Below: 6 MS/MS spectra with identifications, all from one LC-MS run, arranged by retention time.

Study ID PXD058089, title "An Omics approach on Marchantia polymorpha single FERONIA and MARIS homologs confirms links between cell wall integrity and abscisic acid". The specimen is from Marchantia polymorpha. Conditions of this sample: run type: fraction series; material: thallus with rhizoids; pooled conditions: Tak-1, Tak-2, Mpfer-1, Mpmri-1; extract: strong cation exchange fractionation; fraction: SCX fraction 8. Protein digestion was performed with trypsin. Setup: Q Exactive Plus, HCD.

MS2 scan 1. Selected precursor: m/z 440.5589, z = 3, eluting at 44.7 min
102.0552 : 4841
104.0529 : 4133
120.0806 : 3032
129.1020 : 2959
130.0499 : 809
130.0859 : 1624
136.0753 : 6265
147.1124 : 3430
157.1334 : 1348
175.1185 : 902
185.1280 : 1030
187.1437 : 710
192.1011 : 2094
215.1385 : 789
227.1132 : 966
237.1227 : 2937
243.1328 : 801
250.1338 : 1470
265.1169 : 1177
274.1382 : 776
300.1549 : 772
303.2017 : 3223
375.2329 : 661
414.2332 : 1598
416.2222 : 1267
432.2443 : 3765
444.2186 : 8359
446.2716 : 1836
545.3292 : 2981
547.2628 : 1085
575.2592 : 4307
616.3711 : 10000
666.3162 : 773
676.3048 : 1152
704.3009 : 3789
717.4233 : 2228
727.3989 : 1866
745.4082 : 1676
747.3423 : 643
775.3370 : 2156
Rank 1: SRAEMEALEGVK (secure, 99%)
Monoisotopic mass: 1318.6551 Da
Precursor neutral mass: 1318.655 Da
Explained peaks: 102.0552 is imm(E); 104.0529 is imm(M); 129.1020 is y1-H2O; 130.0859 is y1-NH3; 147.1124 is y1; 157.1334 is internal-AL-CO; 185.1280 is internal-AL; 215.1385 is internal-LE-CO; 227.1132 is b2-NH3; 243.1328 is internal-LE; 300.1549 is internal-LEG; 303.2017 is y3; 414.2332 is y4-H2O; 416.2222 is a4; 432.2443 is y4; 444.2186 is b4; 545.3292 is y5; 547.2628 is a5; 575.2592 is b5; 616.3711 is y6; 676.3048 is a6; 704.3009 is b6; 727.3989 is y7-H2O; 745.4082 is y7; 747.3423 is a7; 775.3370 is b7

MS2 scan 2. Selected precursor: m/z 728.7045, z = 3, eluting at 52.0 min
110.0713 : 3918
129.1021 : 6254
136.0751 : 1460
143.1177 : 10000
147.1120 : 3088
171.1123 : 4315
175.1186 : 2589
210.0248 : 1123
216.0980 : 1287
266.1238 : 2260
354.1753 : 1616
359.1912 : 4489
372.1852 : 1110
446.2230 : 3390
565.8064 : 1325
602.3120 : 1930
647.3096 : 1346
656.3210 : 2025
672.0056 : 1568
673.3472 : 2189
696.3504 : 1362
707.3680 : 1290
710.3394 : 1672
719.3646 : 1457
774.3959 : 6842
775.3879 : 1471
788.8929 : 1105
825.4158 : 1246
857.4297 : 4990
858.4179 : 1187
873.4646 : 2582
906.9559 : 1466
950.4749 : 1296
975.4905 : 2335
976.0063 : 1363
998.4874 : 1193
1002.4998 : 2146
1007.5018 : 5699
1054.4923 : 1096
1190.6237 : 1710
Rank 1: AVNSVHAM(+15.99)IDKEVTAGVSPDK (secure, 99%)
Monoisotopic mass: 2183.0892 Da
Precursor neutral mass: 2183.092 Da
Explained peaks: 110.0713 is imm(H); 129.1021 is y1-H2O; 143.1177 is a2; 147.1120 is y1; 171.1123 is b2; 354.1753 is b4-H2O; 359.1912 is y3; 372.1852 is b4; 446.2230 is y4; 565.8064 is y11 2+; 602.3120 is y6; 647.3096 is b12-H2O 2+; 656.3210 is b12 2+; 673.3472 is y7; 707.3680 is precursor-CH4SO 3+; 774.3959 is y8; 788.8929 is y15 2+; 857.4297 is y16 2+; 873.4646 is y9; 906.9559 is y17 2+; 950.4749 is y18 2+; 975.4905 is y19-CH4SO 2+; 998.4874 is y19-H2O 2+; 1002.4998 is y10; 1007.5018 is y19 2+; 1054.4923 is b10

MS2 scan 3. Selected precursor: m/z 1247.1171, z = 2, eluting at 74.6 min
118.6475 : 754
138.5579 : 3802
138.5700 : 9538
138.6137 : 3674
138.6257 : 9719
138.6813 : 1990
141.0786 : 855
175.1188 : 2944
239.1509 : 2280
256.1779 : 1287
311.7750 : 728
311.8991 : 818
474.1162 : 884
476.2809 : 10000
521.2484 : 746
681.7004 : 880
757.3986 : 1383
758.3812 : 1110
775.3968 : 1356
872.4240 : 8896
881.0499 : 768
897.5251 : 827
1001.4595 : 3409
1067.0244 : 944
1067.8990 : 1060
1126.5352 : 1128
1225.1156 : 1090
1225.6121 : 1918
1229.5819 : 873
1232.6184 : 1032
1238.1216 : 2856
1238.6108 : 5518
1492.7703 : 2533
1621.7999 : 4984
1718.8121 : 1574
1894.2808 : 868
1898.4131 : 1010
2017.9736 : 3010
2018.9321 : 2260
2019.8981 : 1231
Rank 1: VRPQFEDEGPVITSYPSDSTIR (probable, 90%)
Monoisotopic mass: 2492.2183 Da
Precursor neutral mass: 2492.220 Da
Explained peaks: 175.1188 is y1; 239.1509 is b2-NH3; 256.1779 is b2; 476.2809 is y4; 757.3986 is b6; 758.3812 is y7-NH3; 775.3968 is y7; 872.4240 is b7; 1001.4595 is b8; 1126.5352 is y10; 1238.1216 is precursor-H2O 2+; 1238.6108 is precursor-NH3 2+; 1492.7703 is y14; 1621.7999 is y15; 1718.8121 is b15; 2017.9736 is b18

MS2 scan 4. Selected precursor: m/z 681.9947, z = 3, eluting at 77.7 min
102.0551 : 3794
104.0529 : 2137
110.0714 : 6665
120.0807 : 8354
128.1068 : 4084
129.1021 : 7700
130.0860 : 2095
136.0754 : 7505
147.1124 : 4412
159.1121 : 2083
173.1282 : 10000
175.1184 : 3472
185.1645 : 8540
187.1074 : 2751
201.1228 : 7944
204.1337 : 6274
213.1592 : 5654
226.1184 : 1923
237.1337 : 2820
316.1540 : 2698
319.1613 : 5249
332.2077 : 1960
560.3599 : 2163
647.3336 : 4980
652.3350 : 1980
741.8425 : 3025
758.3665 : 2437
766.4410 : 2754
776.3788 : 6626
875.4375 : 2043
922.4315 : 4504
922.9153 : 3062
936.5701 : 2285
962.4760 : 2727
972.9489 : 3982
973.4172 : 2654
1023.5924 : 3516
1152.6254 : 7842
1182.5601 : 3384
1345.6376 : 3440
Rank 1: VTDVFHYGYSVETNIDGK (secure, 99%)
Monoisotopic mass: 2042.9585 Da
Precursor neutral mass: 2042.962 Da
Explained peaks: 102.0551 is imm(E); 110.0714 is imm(H); 120.0807 is imm(F); 129.1021 is y1-H2O; 130.0860 is y1-NH3; 136.0754 is imm(Y); 147.1124 is y1; 173.1282 is a2; 187.1074 is y2-NH3; 201.1228 is b2; 204.1337 is y2; 316.1540 is b3; 319.1613 is y3; 647.3336 is y6; 741.8425 is y13 2+; 758.3665 is y7-H2O; 776.3788 is y7; 875.4375 is y8; 922.4315 is y16 2+; 962.4760 is y9; 972.9489 is y17 2+; 1182.5601 is y11; 1345.6376 is y12

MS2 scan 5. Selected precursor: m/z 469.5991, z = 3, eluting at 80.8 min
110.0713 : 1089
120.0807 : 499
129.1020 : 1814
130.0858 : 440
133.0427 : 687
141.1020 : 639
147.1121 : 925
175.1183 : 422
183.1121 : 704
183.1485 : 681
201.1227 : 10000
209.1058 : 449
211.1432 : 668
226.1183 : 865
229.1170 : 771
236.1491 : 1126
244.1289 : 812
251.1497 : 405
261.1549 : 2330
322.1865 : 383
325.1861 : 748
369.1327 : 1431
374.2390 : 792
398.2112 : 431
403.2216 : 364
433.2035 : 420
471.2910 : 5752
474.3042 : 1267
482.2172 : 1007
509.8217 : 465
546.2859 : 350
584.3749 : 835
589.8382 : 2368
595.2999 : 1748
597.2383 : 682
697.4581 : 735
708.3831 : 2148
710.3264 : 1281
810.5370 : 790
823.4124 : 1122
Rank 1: DLC(+57.02)AHLLIPLNK (secure, 99%)
Monoisotopic mass: 1405.7752 Da
Precursor neutral mass: 1405.775 Da
Explained peaks: 110.0713 is imm(H); 129.1020 is y1-H2O; 130.0858 is y1-NH3; 133.0427 is imm(C(cam)); 147.1121 is y1; 183.1485 is internal-IP-CO; 201.1227 is a2; 211.1432 is internal-IP; 229.1170 is b2; 236.1491 is y4 2+; 244.1289 is y2-NH3; 251.1497 is internal-HL; 261.1549 is y2; 322.1865 is internal-AHL; 325.1861 is internal-PLN; 369.1327 is internal-C(+57.02)AH; 374.2390 is y3; 471.2910 is y4; 474.3042 is y8 2+; 482.2172 is internal-LC(+57.02)AH; 509.8217 is y9 2+; 584.3749 is y5; 589.8382 is y10 2+; 597.2383 is b5; 697.4581 is y6; 710.3264 is b6; 810.5370 is y7; 823.4124 is b7

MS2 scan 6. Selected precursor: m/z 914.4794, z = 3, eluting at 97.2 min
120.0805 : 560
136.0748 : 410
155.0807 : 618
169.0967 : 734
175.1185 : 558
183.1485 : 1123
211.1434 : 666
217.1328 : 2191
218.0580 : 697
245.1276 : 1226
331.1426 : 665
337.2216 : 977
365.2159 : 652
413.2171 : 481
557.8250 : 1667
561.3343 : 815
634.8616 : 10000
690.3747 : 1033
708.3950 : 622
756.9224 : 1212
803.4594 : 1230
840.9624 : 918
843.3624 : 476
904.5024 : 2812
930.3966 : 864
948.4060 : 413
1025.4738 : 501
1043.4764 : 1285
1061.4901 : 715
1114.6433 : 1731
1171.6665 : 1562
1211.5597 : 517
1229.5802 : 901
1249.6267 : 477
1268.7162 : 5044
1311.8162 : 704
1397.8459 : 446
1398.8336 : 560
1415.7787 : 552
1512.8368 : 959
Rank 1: MGDALTGGSASLPAPFPGPITLETALTR (probable, 90%)
Monoisotopic mass: 2740.4106 Da
Precursor neutral mass: 2740.416 Da
Explained peaks: 120.0805 is imm(F); 155.0807 is internal-PG; 169.0967 is internal-PA; 175.1185 is y1; 183.1485 is internal-LP-CO; 211.1434 is internal-LP; 217.1328 is internal-PF-CO; 245.1276 is internal-PF; 365.2159 is internal-PGPI; 413.2171 is internal-PAPF; 557.8250 is y10 2+; 561.3343 is y5; 634.8616 is y12 2+; 690.3747 is y6; 708.3950 is y13 2+; 756.9224 is y14 2+; 803.4594 is y7; 840.9624 is y16 2+; 843.3624 is b10-H2O; 904.5024 is y8; 930.3966 is b11-H2O; 948.4060 is b11; 1043.4764 is b12-H2O; 1061.4901 is b12; 1114.6433 is y10; 1171.6665 is y11; 1211.5597 is b14-H2O; 1229.5802 is b14; 1268.7162 is y12; 1415.7787 is y13; 1512.8368 is y14